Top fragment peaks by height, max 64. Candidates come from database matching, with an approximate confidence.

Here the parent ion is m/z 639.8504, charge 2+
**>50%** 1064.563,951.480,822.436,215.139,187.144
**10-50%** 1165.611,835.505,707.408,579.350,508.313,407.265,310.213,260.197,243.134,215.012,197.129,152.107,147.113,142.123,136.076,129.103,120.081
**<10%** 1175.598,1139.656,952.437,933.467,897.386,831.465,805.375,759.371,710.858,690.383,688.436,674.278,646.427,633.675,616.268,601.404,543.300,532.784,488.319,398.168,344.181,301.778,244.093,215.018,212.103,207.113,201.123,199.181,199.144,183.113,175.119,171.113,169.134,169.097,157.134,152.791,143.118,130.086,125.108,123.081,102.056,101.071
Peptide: LTLEDQATFIK - 0.99
Formula: C58H95N13O19; Monoisotopic mass: 1277.6867 Da; Bond coverage: 10 of 10; Protein's organism: Homo sapiens; Precursor neutral mass: 1277.686 Da
What each peak is:
y1: 147.113
y2: 260.197
y3: 407.265
y4: 508.313
y5: 579.350
y6: 707.408
y7: 822.436
y8: 951.480
y9: 1064.563
y9++: 532.784
y10: 1165.611
b2: 215.139
y1-H2O: 129.103
y1-NH3: 130.086
y6-NH3: 690.383
y8-H2O: 933.467
b2-H2O: 197.129
b3-H2O: 310.213
a2: 187.144
int. LE: 243.134
int. DQ: 244.093
int. TLE: 344.181
imm Q: 101.071
imm E: 102.056
imm F: 120.081

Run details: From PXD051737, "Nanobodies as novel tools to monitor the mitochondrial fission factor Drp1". The sample was prepared from Homo sapiens. The sample: strain: HEK293; material: cell lysate pull-down (bound fraction); extract: nanotrap immunoprecipitation. Digestion protease: trypsin. Acquisition was done on Q Exactive HF. Fragments with a clear isotope pattern were recalculated as singly charged ions.